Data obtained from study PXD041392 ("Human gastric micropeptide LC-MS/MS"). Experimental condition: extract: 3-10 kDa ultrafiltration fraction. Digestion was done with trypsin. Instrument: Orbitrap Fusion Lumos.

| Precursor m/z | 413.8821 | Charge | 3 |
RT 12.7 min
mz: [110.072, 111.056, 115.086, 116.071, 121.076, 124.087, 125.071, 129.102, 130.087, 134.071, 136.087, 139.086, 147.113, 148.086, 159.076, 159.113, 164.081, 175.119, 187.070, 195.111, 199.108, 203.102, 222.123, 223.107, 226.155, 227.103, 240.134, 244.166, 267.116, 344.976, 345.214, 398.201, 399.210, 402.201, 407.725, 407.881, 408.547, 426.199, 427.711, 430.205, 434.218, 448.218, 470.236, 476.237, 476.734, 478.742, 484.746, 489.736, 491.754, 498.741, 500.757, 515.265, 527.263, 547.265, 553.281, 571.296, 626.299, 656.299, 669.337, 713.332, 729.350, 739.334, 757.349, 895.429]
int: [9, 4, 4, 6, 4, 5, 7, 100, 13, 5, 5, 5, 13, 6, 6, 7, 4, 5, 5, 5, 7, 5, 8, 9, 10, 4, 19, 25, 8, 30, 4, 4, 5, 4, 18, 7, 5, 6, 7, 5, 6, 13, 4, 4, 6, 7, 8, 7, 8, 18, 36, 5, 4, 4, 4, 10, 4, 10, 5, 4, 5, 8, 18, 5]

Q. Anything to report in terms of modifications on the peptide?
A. Modified: yes (cyclisation to pyroglutamate on the N-terminus).

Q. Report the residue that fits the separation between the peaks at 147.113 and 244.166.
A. Spacing 97.053 -> proline (P), residue mass 97.053.

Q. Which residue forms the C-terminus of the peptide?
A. Lysine [K].

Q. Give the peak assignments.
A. 129.10 [y1-H2O] | 130.09 [y1-NH3] | 147.11 [y1] | 222.12 [b2-H2O] | 223.11 [b2-NH3] | 226.16 [y2-H2O] | 240.13 [b2] | 244.17 [y2] | 345.21 [y3] | 398.20 [a4] | 399.21 [y7-NH3++] | 402.20 [int. KGES] | 407.73 [y7++] | 407.88 [precursor-H2O+++] | 426.20 [b4] | 430.21 [int. GESR] | 448.22 [b8++] | 470.24 [int. ESRP] | 489.74 [b9-H2O++] | 491.75 [y9-H2O++] | 498.74 [b9++] | 500.76 [y9++] | 547.27 [b10++] | 669.34 [b6] | 895.43 [b8]

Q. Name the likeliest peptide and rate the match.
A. [Gln->pyro-Glu]-QKGESRPETPK
Confidence: 0.99

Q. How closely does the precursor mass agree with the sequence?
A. The theoretical m/z is 413.8824, which gives an error of -0.8 ppm.

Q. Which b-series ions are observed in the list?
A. b2, b4, b6, b8, b9 and b10.

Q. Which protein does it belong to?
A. Nipped-B-like protein (NIPBL, Q6KC79), residues 705 to 715.